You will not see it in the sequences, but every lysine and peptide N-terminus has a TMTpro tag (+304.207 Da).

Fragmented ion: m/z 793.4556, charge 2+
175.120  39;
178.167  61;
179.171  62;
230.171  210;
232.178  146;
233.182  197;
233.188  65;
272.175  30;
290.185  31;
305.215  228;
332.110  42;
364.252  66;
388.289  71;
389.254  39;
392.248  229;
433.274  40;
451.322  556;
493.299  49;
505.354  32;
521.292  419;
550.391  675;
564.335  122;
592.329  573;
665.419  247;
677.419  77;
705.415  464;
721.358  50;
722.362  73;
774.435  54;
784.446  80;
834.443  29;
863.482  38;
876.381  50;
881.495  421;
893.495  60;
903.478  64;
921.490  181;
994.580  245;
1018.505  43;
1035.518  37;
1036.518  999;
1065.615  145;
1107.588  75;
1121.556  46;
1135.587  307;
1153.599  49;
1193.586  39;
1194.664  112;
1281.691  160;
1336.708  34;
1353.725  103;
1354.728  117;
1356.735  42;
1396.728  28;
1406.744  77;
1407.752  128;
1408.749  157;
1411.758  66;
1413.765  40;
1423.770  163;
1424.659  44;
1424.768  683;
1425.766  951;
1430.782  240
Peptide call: SEALSEDVK
Posterior probability: 99%
PTMs: only the fixed ones | Error: +7.0 ppm | Explained intensity: 60% | Organism: Mus musculus | Neutral mass: 1584.897 Da | Order not fixed by the main ion series: S5-E6
Ions assigned: 451.322 [y1+] | 550.391 [y2+] | 665.419 [y3+] | 881.495 [y5+] | 994.580 [y6+] | 1065.615 [y7+] | 1194.664 [y8+] | 392.248 [b1+] | 521.292 [b2+] | 592.329 [b3+] | 705.415 [b4+] | 921.490 [b6+] | 1036.518 [b7+] | 1135.587 [b8+] | 863.482 [y5-H2O+] | 774.435 [b5-H2O+] | 903.478 [b6-H2O+] | 1018.505 [b7-H2O+] | 364.252 [a1+] | 493.299 [a2+] | 564.335 [a3+] | 677.419 [a4+] | 893.495 [a6+] | 1107.588 [a8+] | 784.446 [precursor-H2O++] | 332.110 [int SED] | 305.215 [cleaved tag]

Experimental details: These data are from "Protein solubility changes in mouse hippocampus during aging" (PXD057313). Organism(s): Mus musculus. Experimental condition: run type: fraction series; material: hippocampus; fraction: 27. Digestion: trypsin. Spectra from Orbitrap Exploris 480, fragmentation method HCD.